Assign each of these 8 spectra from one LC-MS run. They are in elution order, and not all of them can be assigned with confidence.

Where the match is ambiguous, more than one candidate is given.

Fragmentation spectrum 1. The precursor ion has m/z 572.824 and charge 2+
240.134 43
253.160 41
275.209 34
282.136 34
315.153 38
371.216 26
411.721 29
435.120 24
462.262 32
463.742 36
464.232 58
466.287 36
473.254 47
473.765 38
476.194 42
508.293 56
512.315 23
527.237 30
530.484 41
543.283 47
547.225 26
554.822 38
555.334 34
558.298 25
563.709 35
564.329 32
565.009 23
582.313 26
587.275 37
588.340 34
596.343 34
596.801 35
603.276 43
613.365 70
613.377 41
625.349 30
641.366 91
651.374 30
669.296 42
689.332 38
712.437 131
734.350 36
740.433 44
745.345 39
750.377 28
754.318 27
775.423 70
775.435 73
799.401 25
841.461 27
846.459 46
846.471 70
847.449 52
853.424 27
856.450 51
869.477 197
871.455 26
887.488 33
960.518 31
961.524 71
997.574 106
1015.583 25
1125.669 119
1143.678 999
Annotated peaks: y2 275.209 | y7 775.435 | y8 846.471 | y9 960.518
Best candidate: AINAANDLSKK
Match probability: 90%
Modified residues: none; Calculated monoisotopic mass: 1143.6248 Da; Source protein: Class I SAM-dependent methyltransferase (D1632_12070, A0A3M7L6Y5); Location: 83-93; Observed mass: 1143.633 Da

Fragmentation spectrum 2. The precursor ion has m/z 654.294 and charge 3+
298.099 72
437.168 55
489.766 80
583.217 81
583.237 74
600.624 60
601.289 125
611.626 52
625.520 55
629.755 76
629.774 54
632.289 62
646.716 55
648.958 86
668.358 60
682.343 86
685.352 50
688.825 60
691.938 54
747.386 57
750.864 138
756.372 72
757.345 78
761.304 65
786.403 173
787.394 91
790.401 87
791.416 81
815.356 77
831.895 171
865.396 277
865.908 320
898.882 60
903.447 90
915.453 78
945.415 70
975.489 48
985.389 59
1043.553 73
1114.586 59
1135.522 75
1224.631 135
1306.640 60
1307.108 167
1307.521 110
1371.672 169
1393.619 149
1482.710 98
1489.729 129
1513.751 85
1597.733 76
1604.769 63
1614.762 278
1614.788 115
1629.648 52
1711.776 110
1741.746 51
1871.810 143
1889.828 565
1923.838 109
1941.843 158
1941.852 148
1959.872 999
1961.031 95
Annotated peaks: y5 685.352 | y6 786.403 | y7 915.453 | y8 1043.553 | y9 1114.586 | y11 1371.672 | y12^2 750.864 | y13 1614.762 | y14^2 865.396 | y15 1889.828 | y15^2 945.415 | y10-18 1224.631 | y12-18 1482.710 | y13-17 1597.733 | y14-18 1711.776 | y15-18 1871.810 | b11-18^2 629.755 | b15-18^2 898.882
Best candidate: AC(cam)DNEEQAKETVEFYK
Match probability: 99%
Modified residues: carbamidomethylation on C2; Calculated monoisotopic mass: 1959.8520 Da; Observed mass: 1959.860 Da

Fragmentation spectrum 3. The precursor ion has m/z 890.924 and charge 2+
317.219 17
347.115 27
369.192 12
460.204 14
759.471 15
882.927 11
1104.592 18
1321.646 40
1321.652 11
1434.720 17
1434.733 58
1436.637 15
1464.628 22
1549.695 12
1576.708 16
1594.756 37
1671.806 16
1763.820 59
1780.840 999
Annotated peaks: y3 317.219 | y7 759.471 | y10 1104.592 | y12 1321.646 | y13 1434.720 | y14 1594.756 | b2 347.115 | b3 460.204 | b12 1464.628 | a12 1436.637 | p 1780.840
Best candidate: WC(cam)IGC(cam)TDESKNIIGK
Match probability: 90%
Modified residues: carbamidomethylation on C2 and carbamidomethylation on C5; Calculated monoisotopic mass: 1779.8284 Da; Source protein: Superoxide dismutase family protein (D1631_03185, A0A3M7TDQ3); Location: 124-138; Observed mass: 1779.833 Da

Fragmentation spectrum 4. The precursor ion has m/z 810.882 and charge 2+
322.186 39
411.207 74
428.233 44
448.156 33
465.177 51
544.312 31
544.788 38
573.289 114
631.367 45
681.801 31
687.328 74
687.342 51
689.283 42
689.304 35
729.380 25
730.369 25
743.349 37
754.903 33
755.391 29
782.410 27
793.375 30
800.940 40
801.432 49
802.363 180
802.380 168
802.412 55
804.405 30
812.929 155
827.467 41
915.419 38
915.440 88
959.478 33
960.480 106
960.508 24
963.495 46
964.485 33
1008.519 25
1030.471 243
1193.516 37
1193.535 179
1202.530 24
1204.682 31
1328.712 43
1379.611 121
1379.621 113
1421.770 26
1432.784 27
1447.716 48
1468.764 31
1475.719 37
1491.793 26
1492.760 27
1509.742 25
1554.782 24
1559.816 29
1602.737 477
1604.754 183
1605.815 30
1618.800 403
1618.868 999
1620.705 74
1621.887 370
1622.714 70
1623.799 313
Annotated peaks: y5 573.289 | y6 687.328 | y7 802.363 | y8 915.440 | y9 1030.471 | y10 1193.535 | y11 1379.611 | b3 428.233 | y11-17^2 681.801 | b3-17 411.207 | b5-17 689.283 | b6-17 802.380 | int(WYD) 465.177
Best candidate: QIWYDLDNPEEAK
Match probability: 99%
Modified residues: none; Calculated monoisotopic mass: 1619.7468 Da; Observed mass: 1619.749 Da

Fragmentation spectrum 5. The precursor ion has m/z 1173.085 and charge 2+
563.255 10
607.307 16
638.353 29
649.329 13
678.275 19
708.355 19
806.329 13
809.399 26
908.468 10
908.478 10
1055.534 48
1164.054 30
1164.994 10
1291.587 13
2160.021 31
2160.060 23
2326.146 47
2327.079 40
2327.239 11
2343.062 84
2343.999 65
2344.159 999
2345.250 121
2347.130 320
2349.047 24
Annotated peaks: y7 607.307 | y8 708.355 | y9 809.399 | y10 908.468 | y11 1055.534 | b6 563.255 | b7 678.275 | b8 806.329 | p-18^2 1164.054
Best candidate: DAAYAADQNGTLVFVTTGTGTSGK
Match probability: 90%
Modified residues: none; Calculated monoisotopic mass: 2344.1183 Da; Source protein: Uncharacterized protein (D1632_01880, A0A3M7LDC3); Location: 59-82; Observed mass: 2344.155 Da

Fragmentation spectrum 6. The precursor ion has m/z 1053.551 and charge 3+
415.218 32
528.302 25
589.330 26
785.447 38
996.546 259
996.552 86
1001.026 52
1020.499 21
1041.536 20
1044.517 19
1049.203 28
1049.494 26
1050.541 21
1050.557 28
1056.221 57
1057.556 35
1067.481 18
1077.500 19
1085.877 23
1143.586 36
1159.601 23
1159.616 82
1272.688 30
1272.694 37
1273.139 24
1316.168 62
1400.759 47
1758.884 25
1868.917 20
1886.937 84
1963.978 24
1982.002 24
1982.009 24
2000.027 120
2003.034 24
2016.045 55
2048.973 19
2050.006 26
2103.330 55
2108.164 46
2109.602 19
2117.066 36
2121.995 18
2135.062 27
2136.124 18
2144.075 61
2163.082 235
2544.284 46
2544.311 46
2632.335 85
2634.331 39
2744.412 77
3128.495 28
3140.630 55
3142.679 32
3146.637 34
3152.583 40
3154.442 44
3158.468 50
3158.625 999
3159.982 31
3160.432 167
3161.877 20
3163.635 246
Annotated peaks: y5 589.330 | y7 785.447 | y9 996.546 | y10 1159.616 | y11 1272.694 | y12 1400.759 | y18 2016.045 | y23 2544.284 | y24^2 1316.168 | y25 2744.412 | b4 415.218 | b5 528.302 | b10 1044.517 | b11 1143.586 | b17 1758.884 | b18 1886.937 | b19 2000.027 | b20 2163.082 | b18-18 1868.917 | b19-18 1982.009 | p 3158.625
Best candidate: ISDVLSTNDVVGSKDEVQLYPNPVSDVLR
Match probability: 90%
Modified residues: none; Calculated monoisotopic mass: 3157.6143 Da; Observed mass: 3157.631 Da

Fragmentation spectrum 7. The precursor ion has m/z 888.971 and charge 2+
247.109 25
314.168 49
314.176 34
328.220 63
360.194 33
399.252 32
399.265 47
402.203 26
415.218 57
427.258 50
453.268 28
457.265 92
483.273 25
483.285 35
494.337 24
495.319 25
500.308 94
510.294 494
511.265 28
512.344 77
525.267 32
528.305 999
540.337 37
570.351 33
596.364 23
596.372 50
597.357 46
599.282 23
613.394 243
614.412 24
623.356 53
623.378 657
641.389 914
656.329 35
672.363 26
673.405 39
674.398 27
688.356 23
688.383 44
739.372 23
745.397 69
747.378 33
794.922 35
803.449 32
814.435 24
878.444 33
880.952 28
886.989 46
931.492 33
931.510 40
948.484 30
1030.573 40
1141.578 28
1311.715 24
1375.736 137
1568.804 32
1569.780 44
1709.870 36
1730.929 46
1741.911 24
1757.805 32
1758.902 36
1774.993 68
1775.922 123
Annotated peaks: y6 674.398 | y7 803.449 | y8 931.510 | y9 1030.573 | y12 1375.736 | y12^2 688.383 | y13^2 745.397 | y14^2 794.922 | b4 402.203 | b7 747.378
Best candidate: STVNPFTVQEIAMALR
Match probability: 90%
Modified residues: none; Calculated monoisotopic mass: 1775.9240 Da; Observed mass: 1775.927 Da

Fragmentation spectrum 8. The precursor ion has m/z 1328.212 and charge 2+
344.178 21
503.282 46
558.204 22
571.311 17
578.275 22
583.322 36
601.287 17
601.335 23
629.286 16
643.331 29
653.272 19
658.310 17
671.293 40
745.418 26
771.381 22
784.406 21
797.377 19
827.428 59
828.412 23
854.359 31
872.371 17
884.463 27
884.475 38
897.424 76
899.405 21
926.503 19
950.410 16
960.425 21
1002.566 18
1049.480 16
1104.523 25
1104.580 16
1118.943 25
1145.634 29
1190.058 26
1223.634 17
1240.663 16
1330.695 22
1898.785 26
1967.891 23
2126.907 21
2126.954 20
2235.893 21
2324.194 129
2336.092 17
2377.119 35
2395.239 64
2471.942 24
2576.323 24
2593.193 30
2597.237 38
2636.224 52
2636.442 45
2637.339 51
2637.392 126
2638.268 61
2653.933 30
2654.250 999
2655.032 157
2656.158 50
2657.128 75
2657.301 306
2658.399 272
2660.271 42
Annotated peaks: y4 503.282 | y6 745.418 | y20 2324.194 | y21 2395.239 | b11 1240.663 | b11-17 1223.634
Best candidate: IFAPNLNDEILQTNDLVEIINEK
Match probability: 60%
Next best: something unlisted 40%
Observed mass: 2654.409 Da

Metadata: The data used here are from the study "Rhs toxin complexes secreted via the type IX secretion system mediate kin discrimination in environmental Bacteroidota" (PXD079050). Sample species: Chryseobacterium nematophagum. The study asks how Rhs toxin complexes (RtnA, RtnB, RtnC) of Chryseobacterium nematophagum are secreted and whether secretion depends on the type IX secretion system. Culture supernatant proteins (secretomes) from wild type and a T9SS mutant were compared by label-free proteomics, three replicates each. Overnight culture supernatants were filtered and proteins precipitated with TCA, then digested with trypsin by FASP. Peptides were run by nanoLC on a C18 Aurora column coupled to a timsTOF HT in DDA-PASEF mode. Conditions of this sample: material: culture supernatant (secreted proteins); time: overnight culture; extract: TCA precipitation. The digest was prepared with trypsin. Recorded on timsTOF HT.